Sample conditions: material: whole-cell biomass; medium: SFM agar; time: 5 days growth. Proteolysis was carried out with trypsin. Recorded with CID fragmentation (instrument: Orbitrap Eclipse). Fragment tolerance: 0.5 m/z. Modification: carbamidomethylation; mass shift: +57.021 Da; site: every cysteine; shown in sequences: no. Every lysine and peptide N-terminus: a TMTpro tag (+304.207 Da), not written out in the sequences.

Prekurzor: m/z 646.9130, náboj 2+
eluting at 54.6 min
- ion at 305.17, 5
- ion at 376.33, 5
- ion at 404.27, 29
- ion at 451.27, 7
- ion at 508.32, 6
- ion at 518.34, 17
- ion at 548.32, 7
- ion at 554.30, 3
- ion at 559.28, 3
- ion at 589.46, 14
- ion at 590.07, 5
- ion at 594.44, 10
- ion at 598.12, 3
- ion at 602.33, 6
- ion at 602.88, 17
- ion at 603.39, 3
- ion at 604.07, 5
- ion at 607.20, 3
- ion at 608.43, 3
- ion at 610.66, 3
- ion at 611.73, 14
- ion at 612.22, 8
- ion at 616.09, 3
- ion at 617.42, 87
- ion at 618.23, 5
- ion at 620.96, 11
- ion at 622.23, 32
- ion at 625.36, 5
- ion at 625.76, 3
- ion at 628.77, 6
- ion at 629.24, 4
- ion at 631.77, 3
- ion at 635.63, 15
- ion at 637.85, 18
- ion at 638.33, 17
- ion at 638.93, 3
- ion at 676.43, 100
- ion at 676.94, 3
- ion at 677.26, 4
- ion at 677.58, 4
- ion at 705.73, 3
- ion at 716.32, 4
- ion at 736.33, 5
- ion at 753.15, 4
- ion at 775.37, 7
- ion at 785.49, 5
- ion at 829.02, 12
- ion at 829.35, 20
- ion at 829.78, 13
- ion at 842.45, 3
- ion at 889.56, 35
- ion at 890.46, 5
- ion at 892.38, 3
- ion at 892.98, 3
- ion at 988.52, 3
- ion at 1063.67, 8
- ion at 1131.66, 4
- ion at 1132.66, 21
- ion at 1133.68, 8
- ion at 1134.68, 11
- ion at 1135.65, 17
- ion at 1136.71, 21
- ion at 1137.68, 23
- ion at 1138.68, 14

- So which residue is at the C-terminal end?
  Lysine [K].

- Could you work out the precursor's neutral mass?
  Taking the proton mass 1.00728 off the m/z and then multiplying by 2 gives 1291.811 Da.

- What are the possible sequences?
  VNVPAGK 0.95

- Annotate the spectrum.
  376.33 -> a1+; 404.27 -> b1+; 451.27 -> y1+; 508.32 -> y2+; 518.34 -> b2+; 589.46 -> a3+; 617.42 -> b3+; 618.23 -> b3+ M+1; 637.85 -> parent-H2O++; 676.43 -> y4+; 785.49 -> b5+; 842.45 -> b6+; 889.56 -> y6+; 890.46 -> y6+ M+1

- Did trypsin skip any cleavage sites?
  No site was missed.

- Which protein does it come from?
  Putative secreted protein (KY5_6592c, A0A291QIJ2), residues 278 to 284.

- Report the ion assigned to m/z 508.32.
  The m/z 508.32 peak is y2+, meaning the last 2 residues (GK), charge 1+.

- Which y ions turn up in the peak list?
  y1, y2, y4 and y6.